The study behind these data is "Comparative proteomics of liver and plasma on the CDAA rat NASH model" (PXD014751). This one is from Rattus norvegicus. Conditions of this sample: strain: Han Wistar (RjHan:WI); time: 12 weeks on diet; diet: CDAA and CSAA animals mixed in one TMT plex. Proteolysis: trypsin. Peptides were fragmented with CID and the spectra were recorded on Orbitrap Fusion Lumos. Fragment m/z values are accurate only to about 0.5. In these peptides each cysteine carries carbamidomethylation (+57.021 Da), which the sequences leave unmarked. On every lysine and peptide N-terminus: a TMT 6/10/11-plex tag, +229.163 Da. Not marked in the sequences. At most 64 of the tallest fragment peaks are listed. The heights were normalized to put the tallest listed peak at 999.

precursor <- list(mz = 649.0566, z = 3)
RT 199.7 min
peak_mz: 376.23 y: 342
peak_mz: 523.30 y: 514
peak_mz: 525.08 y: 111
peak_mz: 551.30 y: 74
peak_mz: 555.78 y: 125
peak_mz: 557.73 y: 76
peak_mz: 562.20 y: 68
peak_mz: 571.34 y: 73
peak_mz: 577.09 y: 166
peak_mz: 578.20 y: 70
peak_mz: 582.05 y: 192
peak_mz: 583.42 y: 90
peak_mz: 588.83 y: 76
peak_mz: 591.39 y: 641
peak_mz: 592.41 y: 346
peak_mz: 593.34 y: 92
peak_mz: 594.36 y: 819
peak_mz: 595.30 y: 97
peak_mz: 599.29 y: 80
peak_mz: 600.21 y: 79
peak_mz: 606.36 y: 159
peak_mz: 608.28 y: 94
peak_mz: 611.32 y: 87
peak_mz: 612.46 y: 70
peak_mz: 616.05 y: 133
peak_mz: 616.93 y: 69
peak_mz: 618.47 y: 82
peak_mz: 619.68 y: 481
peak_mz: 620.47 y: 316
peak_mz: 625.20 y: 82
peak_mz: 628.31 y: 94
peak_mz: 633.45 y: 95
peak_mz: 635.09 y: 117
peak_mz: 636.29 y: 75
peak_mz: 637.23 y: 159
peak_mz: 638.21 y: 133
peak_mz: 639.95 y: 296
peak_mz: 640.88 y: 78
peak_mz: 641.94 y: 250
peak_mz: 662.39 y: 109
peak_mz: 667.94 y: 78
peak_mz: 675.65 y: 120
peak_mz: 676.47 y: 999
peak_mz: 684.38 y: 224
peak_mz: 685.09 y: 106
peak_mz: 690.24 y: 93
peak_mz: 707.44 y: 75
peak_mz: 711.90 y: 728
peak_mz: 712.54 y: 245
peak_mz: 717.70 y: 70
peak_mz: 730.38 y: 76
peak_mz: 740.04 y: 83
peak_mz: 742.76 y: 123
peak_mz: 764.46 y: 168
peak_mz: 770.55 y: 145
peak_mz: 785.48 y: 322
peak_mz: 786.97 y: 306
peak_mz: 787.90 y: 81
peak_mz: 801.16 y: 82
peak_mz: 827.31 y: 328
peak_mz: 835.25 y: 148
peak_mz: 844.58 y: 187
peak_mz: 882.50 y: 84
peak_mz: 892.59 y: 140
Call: GGLNVLVNNAGIAFK
Certainty: 99%
Competing matches: none found
Molecular formula: C83[13C]8H151N21[15N]2O23
Mass error: -4.2 ppm
Observed mass: 1944.148 Da
Ions assigned: 376.23: y(1), 523.30: y(2), 555.78: b(9)²⁺, 571.34: b(4), 582.05: y(9)²⁺, 591.39: b(10)²⁺, 594.36: y(3), 595.30: y(3) 13C, 619.68: b(11)²⁺, 676.47: b(12)²⁺, 707.44: y(4), 711.90: b(13)²⁺, 764.46: y(5), 785.48: b(14)²⁺, 882.50: b(7)